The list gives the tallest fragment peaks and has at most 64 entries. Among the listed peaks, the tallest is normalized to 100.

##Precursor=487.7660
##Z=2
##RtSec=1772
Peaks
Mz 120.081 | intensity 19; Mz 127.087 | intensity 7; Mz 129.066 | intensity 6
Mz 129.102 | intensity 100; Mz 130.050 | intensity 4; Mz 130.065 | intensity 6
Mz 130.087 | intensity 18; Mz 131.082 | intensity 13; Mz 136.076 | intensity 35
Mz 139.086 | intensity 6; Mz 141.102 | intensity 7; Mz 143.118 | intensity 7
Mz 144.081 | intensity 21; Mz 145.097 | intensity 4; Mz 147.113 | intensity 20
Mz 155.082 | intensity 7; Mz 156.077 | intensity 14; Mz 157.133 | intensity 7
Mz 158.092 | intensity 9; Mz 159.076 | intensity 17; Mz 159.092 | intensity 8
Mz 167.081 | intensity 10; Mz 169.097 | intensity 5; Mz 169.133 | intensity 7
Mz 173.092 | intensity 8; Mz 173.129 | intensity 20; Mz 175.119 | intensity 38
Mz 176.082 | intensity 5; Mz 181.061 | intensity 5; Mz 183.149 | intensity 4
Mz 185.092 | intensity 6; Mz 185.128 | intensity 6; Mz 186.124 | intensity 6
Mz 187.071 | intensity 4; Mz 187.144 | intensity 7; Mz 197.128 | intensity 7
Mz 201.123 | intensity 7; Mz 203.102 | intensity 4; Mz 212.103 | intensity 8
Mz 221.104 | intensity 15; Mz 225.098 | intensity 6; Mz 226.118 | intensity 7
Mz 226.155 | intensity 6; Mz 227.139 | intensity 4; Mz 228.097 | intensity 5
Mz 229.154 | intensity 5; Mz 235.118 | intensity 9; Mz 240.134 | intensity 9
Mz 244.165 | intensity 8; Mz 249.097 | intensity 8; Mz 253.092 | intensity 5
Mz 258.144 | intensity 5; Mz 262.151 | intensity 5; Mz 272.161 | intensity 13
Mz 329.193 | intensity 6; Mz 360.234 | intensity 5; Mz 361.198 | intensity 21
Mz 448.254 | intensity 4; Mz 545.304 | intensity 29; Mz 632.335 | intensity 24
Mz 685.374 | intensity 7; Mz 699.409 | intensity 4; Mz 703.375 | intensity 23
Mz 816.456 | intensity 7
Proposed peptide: SALASPVSSR
ID confidence: almost certain
Runners-up: none
Calculated monoisotopic mass: 973.5193 Da
Precursor error: -1.9 ppm
Matched intensity: 26%
Bond coverage: 7 of 9
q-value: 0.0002
Measured neutral mass: 973.517 Da
Residues the ladder does not order: S1-A2, V7-S8
Fragment annotation:
- a_2, 131.082
- y_1-17, 158.092
- b_2, 159.076
- y_1, 175.119
- a_3, 244.165
- y_2, 262.151
- b_3, 272.161
- y_4, 448.254
- y_5, 545.304
- y_6, 632.335
- y_7, 703.375
- y_8, 816.456

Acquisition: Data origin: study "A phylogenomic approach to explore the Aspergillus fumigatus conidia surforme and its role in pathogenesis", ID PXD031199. Sample conditions: material: conidial surface peptides (trypsin shaving); medium: potato dextrose agar. For digestion, trypsin was used. Mass spectrometer used: Q Exactive HF.